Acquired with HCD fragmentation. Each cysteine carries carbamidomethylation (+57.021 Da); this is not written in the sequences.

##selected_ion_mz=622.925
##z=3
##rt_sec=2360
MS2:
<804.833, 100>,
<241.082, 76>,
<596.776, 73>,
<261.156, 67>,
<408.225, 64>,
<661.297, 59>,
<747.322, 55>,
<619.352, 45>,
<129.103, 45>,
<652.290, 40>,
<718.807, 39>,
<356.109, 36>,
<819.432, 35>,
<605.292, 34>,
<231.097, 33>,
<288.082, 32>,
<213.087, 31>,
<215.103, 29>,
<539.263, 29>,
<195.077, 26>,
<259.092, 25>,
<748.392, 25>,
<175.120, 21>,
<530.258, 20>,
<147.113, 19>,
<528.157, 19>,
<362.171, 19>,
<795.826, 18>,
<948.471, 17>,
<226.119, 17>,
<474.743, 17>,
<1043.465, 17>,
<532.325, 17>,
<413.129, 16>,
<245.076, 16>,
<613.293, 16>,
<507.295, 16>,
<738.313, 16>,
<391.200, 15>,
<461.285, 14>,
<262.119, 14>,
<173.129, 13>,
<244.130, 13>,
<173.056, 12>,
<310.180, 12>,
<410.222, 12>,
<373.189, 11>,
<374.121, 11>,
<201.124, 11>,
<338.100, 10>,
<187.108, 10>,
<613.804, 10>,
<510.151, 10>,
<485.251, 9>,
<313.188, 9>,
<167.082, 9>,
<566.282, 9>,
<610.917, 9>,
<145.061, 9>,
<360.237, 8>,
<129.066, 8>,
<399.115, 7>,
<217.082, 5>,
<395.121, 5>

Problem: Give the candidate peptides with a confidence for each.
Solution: EEDGDEDEEAESATGKR
How sure: 0.99
Next best: none close

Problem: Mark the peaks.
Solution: 175.120 = y1 | 360.237 = y3 | 461.285 = y4 | 532.325 = y5 | 619.352 = y6 | 310.180 = y6^2 | 748.392 = y7 | 819.432 = y8 | 410.222 = y8^2 | 948.471 = y9 | 474.743 = y9^2 | 539.263 = y10^2 | 596.776 = y11^2 | 661.297 = y12^2 | 718.807 = y13^2 | 747.322 = y14^2 | 804.833 = y15^2 | 259.092 = b2 | 374.121 = b3 | 530.258 = y10-18^2 | 652.290 = y12-18^2 | 738.313 = y14-18^2 | 795.826 = y15-18^2 | 241.082 = b2-18 | 356.109 = b3-18 | 413.129 = b4-18 | 528.157 = b5-18 | 231.097 = a2 | 145.061 = int(DG-28) | 173.056 = int(DG) | 217.082 = int(ES) | 245.076 = int(ED) | 288.082 = int(DGD)